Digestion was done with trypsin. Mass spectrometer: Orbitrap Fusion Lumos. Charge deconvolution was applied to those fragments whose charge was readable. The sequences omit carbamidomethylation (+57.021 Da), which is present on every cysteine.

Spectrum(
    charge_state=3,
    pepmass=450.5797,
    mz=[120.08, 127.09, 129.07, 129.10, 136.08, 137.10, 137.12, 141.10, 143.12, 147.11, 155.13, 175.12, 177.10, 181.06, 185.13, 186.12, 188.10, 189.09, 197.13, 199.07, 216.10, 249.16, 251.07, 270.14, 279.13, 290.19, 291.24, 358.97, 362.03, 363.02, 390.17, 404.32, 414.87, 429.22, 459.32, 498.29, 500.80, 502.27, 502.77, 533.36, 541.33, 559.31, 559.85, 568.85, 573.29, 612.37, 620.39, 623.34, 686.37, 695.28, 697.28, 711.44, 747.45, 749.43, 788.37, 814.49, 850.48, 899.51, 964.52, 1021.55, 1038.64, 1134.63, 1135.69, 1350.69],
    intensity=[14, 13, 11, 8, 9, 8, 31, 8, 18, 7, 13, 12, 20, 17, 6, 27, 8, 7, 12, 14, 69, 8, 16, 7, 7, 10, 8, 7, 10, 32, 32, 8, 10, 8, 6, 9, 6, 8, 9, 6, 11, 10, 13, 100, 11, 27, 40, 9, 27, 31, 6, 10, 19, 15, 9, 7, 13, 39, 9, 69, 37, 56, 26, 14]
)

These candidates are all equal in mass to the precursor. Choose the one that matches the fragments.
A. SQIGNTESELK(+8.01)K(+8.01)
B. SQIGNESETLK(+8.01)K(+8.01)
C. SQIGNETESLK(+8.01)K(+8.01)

A, SQIGNTESELK(+8.01)K(+8.01).

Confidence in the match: confident
Peak assignments: 155.13 [y1], 291.24 [y2], 404.32 [y3], 533.36 [y4], 620.39 [y5], 749.43 [y6], 850.48 [y7], 964.52 [y8], 1021.55 [y9], 1134.63 [y10], 216.10 [b2], 137.12 [y1-H2O], 502.27 [y9-H2O++], 502.77 [y9-NH3++], 559.31 [y10-NH3++], 623.34 [y11-NH3++], 199.07 [b2-NH3], 188.10 [a2]